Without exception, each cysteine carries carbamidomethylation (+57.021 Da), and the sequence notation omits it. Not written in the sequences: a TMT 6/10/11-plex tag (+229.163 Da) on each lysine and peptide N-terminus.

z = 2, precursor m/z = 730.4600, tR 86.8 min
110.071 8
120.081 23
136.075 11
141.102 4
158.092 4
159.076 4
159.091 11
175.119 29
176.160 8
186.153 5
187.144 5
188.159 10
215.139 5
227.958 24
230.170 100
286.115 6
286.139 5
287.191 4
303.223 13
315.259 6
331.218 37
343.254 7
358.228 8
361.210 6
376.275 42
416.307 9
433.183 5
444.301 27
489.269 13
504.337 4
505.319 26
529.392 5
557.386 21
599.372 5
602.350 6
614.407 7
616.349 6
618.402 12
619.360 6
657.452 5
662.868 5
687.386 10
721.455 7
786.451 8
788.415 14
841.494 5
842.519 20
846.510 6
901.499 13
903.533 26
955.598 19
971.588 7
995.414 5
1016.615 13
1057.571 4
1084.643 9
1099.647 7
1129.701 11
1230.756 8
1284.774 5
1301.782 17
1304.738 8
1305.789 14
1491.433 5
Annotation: 376.28 y1 +K, 505.32 y2 +E, 618.40 y3 +I, 846.51 y5 +DL, 903.53 y6 +G, 1016.62 y7 +L, 1129.70 y8 +L, 331.22 b1 +T, 444.30 b2 +L, 557.39 b3 +L, 614.41 b4 +G, 842.52 b6 +DL, 955.60 b7 +I, 1084.64 b8 +E, 303.22 a1, 416.31 a2, 529.39 a3, 721.46 parent-H2O(2+), 286.14 internal LGD, 230.17 cleaved tag
Candidate sequences:
* TLLGDLIEK | 0.99
PTMs: only the fixed ones
Elemental formula: C61[13C]8H120N12[15N]2O19
Monoisotopic mass: 1458.9063 Da
Error: -0.6 ppm
Intensity explained: 52%
Bond coverage: 7 of 8
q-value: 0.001
Observed mass: 1458.905 Da

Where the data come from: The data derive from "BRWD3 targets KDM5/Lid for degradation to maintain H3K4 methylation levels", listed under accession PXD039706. Species: Drosophila melanogaster. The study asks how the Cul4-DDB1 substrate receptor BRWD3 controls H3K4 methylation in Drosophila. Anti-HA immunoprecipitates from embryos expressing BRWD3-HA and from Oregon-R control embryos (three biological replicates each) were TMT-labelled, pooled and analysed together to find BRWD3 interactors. The digestion used trypsin. Instrument and fragmentation method: Orbitrap Fusion, HCD.